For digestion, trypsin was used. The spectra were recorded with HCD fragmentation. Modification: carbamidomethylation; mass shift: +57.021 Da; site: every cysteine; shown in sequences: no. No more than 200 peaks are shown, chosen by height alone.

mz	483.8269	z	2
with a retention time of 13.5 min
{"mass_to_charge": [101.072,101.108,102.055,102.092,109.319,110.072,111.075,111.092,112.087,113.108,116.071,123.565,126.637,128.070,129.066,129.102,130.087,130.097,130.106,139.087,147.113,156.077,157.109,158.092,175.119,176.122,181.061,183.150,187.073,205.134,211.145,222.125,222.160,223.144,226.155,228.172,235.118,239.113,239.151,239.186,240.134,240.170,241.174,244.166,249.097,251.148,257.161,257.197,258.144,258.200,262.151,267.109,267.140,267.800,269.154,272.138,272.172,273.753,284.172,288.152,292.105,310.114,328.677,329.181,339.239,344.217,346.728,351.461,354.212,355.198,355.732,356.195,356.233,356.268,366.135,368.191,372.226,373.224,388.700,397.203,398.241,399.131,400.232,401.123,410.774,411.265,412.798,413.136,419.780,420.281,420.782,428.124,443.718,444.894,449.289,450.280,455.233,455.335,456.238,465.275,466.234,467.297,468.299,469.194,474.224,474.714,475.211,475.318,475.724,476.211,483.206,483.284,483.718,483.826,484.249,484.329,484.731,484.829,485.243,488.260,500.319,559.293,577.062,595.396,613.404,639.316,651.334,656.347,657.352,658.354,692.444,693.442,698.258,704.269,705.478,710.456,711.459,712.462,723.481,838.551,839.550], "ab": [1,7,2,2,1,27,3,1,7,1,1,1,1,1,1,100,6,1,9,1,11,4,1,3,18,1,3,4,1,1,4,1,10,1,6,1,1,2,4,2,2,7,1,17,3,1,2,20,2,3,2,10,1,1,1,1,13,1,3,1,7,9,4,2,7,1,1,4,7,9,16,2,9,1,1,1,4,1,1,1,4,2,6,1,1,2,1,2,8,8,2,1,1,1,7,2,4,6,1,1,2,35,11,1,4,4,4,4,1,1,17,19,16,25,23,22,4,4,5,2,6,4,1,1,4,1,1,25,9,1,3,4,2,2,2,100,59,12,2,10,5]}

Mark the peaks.
y1 147.113 | y2 244.166 | y3 372.226 | y4 500.319 | y5 613.404 | y6 710.456 | y6 2+ 355.732 | y7 838.551 | y7 2+ 419.780 | b2 257.197 | b6 723.481 | b7 2+ 410.774 | y1-H2O 129.102 | y1-NH3 130.087 | y2-H2O 226.155 | y3-H2O 354.212 | y3-NH3 355.198 | y7-NH3 2+ 411.265 | b2-H2O 239.186 | b2-NH3 240.170 | b6-H2O 705.478 | a1 101.108 | prec-NH3 2+ 475.318 | prec 2+ 483.826 | int(KPL) 339.239 | int(PLKQ) 467.297 | imm. Q 101.072 | y1-H2O iso1 130.106 | b2-NH3 iso1 241.174 | b2 iso1 258.200 | y6 2+ iso1 356.233 | y7 2+ iso1 420.281 | y7 2+ iso2 420.782 | int(PLKQ) iso1 468.299 | prec 2+ iso1 484.329 | prec 2+ iso2 484.829 | y6 iso1 711.459 | y6 iso2 712.462 | y7 iso1 839.550

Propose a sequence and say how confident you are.
- KKPLKQPK (99%)

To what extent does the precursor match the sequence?
m/z calculated: 483.8266. Resulting error: +0.7 ppm.

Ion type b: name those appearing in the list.
b2, b6 and b7.

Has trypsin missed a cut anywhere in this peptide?
2; cleavage was missed after K1 and K5.